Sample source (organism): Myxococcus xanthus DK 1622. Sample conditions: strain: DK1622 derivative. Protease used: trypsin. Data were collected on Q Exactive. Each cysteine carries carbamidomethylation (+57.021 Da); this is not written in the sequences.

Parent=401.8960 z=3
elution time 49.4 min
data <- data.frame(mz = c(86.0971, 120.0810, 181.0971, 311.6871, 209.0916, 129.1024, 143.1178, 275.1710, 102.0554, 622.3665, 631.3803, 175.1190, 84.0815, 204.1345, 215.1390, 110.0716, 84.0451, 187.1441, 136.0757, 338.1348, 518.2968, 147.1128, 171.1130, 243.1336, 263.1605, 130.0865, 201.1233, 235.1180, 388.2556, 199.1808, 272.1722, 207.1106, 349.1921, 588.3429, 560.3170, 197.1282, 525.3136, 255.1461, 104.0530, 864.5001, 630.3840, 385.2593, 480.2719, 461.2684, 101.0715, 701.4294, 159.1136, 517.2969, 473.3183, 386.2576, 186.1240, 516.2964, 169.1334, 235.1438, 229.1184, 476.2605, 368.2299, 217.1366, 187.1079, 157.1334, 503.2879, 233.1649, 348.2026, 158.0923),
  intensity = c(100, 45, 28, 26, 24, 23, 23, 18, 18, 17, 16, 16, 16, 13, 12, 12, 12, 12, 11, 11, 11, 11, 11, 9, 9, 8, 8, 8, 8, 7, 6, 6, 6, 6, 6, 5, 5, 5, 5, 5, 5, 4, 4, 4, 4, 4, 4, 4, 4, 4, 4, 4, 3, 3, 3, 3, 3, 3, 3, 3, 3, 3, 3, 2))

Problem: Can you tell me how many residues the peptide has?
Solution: Number of residues: 11.

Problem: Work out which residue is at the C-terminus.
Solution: Lysine [K].

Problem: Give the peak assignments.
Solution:
86.0971 → immonium L/I
311.6871 → y6++
209.0916 → b2-H2O
129.1024 → y1-H2O
275.1710 → y3
102.0554 → a1
622.3665 → y6
84.0815 → immonium K-NH3
204.1345 → y2
215.1390 → EL-CO internal
110.0716 → immonium H
84.0451 → immonium E-H2O
338.1348 → b3-H2O
147.1128 → y1
243.1336 → EL internal
263.1605 → y5++
130.0865 → y1-NH3
235.1180 → PH internal
388.2556 → y4
525.3136 → y5
186.1240 → y2-H2O
476.2605 → PHLAG internal
368.2299 → y7++
187.1079 → y2-NH3
348.2026 → IPH internal

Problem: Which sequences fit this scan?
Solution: EPELIPHLAGK
Posterior probability: 0.99

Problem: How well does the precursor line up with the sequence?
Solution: The deviation from the calculated m/z of 401.8959 is +0.2 ppm.

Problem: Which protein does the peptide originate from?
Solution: Leucine--tRNA ligase (leuS, Q1D544), residues 800 to 810.